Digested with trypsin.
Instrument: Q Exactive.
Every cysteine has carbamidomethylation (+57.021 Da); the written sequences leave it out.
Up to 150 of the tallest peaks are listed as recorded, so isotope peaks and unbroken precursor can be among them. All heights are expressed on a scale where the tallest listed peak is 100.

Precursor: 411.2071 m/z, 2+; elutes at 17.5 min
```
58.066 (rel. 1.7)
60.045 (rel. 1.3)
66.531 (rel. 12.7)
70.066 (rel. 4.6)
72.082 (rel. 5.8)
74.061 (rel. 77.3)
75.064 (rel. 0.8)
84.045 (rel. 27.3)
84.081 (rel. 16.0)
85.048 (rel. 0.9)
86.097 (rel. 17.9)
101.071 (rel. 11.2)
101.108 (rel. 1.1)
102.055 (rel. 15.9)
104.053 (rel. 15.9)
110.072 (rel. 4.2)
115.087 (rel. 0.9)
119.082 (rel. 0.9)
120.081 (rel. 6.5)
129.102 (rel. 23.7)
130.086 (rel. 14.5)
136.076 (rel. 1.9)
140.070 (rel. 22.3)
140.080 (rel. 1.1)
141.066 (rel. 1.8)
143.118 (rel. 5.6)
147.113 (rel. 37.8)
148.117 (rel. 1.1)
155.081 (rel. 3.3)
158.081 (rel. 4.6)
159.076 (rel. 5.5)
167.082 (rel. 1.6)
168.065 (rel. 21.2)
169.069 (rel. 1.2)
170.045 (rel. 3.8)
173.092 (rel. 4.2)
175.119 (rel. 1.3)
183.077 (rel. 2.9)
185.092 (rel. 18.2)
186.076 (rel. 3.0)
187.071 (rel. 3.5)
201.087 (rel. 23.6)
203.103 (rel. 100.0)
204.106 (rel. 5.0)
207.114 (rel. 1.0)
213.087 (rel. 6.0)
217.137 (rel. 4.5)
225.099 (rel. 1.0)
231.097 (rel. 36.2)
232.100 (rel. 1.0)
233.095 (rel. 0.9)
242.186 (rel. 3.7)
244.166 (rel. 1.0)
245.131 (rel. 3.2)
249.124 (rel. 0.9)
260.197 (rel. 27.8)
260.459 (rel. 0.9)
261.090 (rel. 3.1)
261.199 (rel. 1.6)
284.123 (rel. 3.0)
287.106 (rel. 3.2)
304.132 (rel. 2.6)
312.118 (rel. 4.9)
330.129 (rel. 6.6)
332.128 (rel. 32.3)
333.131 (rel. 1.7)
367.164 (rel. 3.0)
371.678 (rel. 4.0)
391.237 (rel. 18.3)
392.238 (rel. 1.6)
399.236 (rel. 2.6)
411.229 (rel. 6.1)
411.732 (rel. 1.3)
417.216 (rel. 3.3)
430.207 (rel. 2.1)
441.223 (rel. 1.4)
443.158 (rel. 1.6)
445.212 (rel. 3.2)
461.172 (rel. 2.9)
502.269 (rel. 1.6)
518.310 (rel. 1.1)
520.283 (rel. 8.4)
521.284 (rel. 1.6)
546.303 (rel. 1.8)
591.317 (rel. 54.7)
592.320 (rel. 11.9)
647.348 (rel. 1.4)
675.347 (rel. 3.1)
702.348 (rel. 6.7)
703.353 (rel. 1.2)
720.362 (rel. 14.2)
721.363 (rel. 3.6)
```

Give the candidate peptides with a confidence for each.
TEAEMLK
Certainty: 99%

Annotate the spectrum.
y1 at 147.113 | y2 at 260.197 | y3 at 391.237 | y4 at 520.283 | y5 at 591.317 | y6 at 720.362 | b2 at 231.097 | y1-H2O at 129.102 | y1-NH3 at 130.086 | y2-H2O at 242.186 | y4-H2O at 502.269 | y6-H2O at 702.348 | b2-H2O at 213.087 | b3-H2O at 284.123 | a1 at 74.061 | a2 at 203.103 | internal EA-CO at 173.092 | internal EA-H2O at 183.077 | internal EA at 201.087 | internal ML-CO at 217.137 | internal EM-CO at 233.095 | internal ML at 245.131 | internal EM at 261.090 | internal EAE-H2O at 312.118 | internal EAE at 330.129 | internal AEM at 332.128 | internal AEML at 445.212 | internal EAEM at 461.172 | immonium E-H2O at 84.045 | immonium K-NH3 at 84.081 | immonium L/I at 86.097 | immonium K at 101.108 | immonium E at 102.055 | immonium M at 104.053 | a1 isotope at 75.064 | immonium E-H2O isotope at 85.048 | y1 isotope at 148.117 | a2 isotope at 204.106 | b2 isotope at 232.100 | y2 isotope at 261.199 | internal AEM isotope at 333.131 | y3 isotope at 392.238 | y4 isotope at 521.284 | y5 isotope at 592.320 | y6-H2O isotope at 703.353 | y6 isotope at 721.363

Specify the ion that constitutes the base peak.
The annotation at m/z 203.103 is a2, which stands for the first 2 residues (TE), charge 1+, minus CO.

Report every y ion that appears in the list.
y1, y2, y3, y4, y5 and y6.

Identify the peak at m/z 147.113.
At m/z 147.113: y1, corresponding to the last residue (K), charge 1+.